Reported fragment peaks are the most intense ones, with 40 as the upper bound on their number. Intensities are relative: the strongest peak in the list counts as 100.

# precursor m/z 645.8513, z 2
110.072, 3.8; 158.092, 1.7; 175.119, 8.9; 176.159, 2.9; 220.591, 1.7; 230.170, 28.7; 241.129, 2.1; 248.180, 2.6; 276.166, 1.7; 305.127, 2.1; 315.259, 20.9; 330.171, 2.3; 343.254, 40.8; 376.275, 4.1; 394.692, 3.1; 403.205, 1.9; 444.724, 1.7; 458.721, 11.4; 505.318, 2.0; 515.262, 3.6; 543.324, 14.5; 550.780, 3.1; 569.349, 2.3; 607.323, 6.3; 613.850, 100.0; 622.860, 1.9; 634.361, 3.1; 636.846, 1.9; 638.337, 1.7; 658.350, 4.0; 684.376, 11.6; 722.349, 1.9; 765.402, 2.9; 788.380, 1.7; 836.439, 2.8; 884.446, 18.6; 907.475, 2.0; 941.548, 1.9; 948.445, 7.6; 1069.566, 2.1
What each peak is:
175.119	y1 +R
607.323	y5
722.349	y6 +N[Deamidated]
948.445	y8 +PE
343.254	b1 +[TMT6plex]-I
569.349	b3 +PE
684.376	b4 +N[Deamidated]
158.092	y1-NH3
305.127	y2-NH3
543.324	y5-CH4SO
658.350	y6-CH4SO
884.446	y8-CH4SO
315.259	a1
613.850	prec-CH4SO++
636.846	prec-H2O++
230.170	tag ion
Proposed sequence: [TMT6plex]-IPEN[Deamidated]ATIM[Oxidation]R [99%]
Mods: a TMT 6/10/11-plex tag on the N-terminus, deamidation on N4 and oxidation on M8
Molecular formula: C52[13C]4H96N13[15N]O18S
Share of listed intensity explained: 80%
Cleavages seen: 4 of 8
Source protein: Periplasmic [NiFe] hydrogenase large subunit (DQK91_07035, A0A6P1ZIP9)
Stretches of unproven order: P2-E3, A5-M8

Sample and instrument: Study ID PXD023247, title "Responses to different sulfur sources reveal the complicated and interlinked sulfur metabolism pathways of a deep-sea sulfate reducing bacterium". Sample: Oceanidesulfovibrio marinus. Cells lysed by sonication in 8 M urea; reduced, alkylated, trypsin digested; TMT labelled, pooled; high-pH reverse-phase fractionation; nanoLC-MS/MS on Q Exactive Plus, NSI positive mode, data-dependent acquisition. Recorded for this sample: run type: fraction series; strain: CS1; material: cells. Digestion of the proteins employed trypsin. Instrument: Q Exactive Plus, HCD.